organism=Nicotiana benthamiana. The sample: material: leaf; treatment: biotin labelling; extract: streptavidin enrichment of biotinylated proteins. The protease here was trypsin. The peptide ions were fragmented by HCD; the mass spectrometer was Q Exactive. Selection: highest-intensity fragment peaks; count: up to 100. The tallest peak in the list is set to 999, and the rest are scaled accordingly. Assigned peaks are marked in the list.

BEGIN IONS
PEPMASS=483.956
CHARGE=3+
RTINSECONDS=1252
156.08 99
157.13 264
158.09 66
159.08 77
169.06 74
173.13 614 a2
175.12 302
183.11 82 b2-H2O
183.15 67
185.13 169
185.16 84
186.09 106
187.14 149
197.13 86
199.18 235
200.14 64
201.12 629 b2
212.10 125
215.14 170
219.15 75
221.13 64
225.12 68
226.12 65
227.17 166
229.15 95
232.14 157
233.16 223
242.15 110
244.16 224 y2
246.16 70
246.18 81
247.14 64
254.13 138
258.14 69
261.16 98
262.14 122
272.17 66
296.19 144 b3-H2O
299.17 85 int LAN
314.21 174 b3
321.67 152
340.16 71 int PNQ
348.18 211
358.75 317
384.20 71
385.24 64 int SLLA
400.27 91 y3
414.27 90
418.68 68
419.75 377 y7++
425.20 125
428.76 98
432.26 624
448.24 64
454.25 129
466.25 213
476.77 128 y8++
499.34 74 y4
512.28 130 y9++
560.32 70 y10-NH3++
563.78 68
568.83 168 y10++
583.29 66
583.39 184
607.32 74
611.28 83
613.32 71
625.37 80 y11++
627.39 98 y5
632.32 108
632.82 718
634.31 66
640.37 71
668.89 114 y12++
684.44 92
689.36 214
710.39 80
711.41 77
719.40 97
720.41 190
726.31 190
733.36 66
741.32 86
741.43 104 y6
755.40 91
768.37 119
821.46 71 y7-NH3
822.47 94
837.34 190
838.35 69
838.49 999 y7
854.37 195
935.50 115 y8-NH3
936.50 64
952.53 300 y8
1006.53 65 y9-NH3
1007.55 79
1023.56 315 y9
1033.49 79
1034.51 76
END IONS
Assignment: ISLLANPNQVRPK
Assignment confidence: 0.99
Modified residues: none
Theoretical neutral mass: 1448.8463 Da
Matched intensity: 36%
Bond coverage: 11 of 12
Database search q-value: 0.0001